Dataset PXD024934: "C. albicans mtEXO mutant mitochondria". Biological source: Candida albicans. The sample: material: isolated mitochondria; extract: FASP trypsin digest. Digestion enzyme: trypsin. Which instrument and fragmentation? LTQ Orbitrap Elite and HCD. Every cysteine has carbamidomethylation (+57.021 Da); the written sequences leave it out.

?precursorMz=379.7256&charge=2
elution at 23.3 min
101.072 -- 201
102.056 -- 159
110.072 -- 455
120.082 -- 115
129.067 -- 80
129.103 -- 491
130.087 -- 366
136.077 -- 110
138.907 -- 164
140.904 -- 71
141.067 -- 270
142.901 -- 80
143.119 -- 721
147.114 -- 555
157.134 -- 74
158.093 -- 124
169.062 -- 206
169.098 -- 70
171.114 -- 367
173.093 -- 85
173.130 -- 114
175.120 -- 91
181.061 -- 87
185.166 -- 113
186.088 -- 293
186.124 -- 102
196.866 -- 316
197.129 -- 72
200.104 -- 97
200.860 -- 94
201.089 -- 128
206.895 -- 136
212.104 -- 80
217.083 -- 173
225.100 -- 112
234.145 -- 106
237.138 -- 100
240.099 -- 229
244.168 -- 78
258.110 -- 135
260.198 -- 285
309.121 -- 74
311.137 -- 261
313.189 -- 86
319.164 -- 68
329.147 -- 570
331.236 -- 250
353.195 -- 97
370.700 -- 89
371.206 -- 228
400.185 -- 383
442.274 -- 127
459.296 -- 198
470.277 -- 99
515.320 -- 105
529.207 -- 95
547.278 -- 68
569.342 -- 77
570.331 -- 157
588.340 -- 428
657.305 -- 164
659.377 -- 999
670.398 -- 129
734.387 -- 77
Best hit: VAEQALK (99%)
Modified residues: none
Elemental formula: C33H59N9O11
Monoisotopic mass: 757.4334 Da
Mass error: +4.3 ppm
Bonds covered: 6 of 6
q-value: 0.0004
Protein: Sterol 24-C-methyltransferase (ERG6, O74198)
Location: 262-268
Organism: Candida albicans
Residues whose order the peaks leave open: none
Peak identities: 101.072 [imm(Q)], 102.056 [imm(E)], 129.103 [y1-H2O], 130.087 [y1-NH3], 143.119 [a2], 147.114 [y1], 171.114 [b2], 260.198 [y2], 311.137 [int(AEQ-H2O)], 313.189 [int(QAL)], 329.147 [int(AEQ)], 331.236 [y3], 400.185 [int(AEQA)], 459.296 [y4], 570.331 [y5-H2O], 588.340 [y5], 659.377 [y6]